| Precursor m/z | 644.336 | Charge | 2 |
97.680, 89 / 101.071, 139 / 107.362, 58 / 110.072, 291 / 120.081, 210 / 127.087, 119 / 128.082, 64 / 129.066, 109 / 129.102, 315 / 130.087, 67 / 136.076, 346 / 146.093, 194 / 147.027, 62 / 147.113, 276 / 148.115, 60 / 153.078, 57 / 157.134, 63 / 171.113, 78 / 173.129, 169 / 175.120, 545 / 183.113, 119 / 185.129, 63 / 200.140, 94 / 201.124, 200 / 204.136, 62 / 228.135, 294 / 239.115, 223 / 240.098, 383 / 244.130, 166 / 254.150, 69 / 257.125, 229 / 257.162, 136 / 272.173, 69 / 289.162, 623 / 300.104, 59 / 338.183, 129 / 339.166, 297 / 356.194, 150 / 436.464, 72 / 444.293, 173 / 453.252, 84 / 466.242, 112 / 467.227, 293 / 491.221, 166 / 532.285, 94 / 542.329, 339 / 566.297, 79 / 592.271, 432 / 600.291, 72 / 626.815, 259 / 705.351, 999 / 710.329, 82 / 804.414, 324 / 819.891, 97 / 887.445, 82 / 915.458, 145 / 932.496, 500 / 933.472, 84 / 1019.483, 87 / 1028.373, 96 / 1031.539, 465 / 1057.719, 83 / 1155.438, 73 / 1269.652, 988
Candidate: QQVQVLTSDNR [99%]
PTMs: none
Theoretical neutral mass: 1286.6579 Da
Bonds covered: 8 of 10
From protein: Efflux RND transporter periplasmic adaptor subunit (HWQ14_17145, A0A7H8UHB1)
Protein positions: 341-351
Observed mass: 1286.657 Da
What each peak is:
97.680, 89 <?> / 101.071, 139 <a1> / 107.362, 58 <?> / 110.072, 291 <?> / 120.081, 210 <?> / 127.087, 119 <?> / 128.082, 64 <?> / 129.066, 109 <?> / 129.102, 315 <?> / 130.087, 67 <?> / 136.076, 346 <?> / 146.093, 194 <?> / 147.027, 62 <?> / 147.113, 276 <?> / 148.115, 60 <?> / 153.078, 57 <?> / 157.134, 63 <?> / 171.113, 78 <?> / 173.129, 169 <?> / 175.120, 545 <y1> / 183.113, 119 <?> / 185.129, 63 <?> / 200.140, 94 <int QV-CO> / 201.124, 200 <?> / 204.136, 62 <?> / 228.135, 294 <int QV> / 239.115, 223 <b2-H2O> / 240.098, 383 <b2-NH3> / 244.130, 166 <?> / 254.150, 69 <?> / 257.125, 229 <b2> / 257.162, 136 <?> / 272.173, 69 <?> / 289.162, 623 <y2> / 300.104, 59 <?> / 338.183, 129 <b3-H2O> / 339.166, 297 <b3-NH3> / 356.194, 150 <b3> / 436.464, 72 <?> / 444.293, 173 <?> / 453.252, 84 <?> / 466.242, 112 <b4-H2O> / 467.227, 293 <b4-NH3> / 491.221, 166 <y4> / 532.285, 94 <?> / 542.329, 339 <?> / 566.297, 79 <b5-NH3> / 592.271, 432 <y5> / 600.291, 72 <?> / 626.815, 259 <?> / 705.351, 999 <y6> / 710.329, 82 <?> / 804.414, 324 <y7> / 819.891, 97 <?> / 887.445, 82 <?> / 915.458, 145 <y8-NH3> / 932.496, 500 <?> / 933.472, 84 <?> / 1019.483, 87 <?> / 1028.373, 96 <?> / 1031.539, 465 <y9> / 1057.719, 83 <?> / 1155.438, 73 <?> / 1269.652, 988 <?>

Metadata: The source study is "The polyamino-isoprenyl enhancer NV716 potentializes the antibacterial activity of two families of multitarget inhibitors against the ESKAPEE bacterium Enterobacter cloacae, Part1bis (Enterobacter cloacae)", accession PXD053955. Sample origin: Enterobacter cloacae. Sample conditions: strain: ATCC 23355; material: cell lysate; extract: streptavidin enrichment of click-labelled proteins. For digestion, trypsin was used. Measurements were performed with Q Exactive Plus as the instrument. These are deconvoluted peaks, so an ion of higher charge, the precursor included, can appear at its 1+ m/z.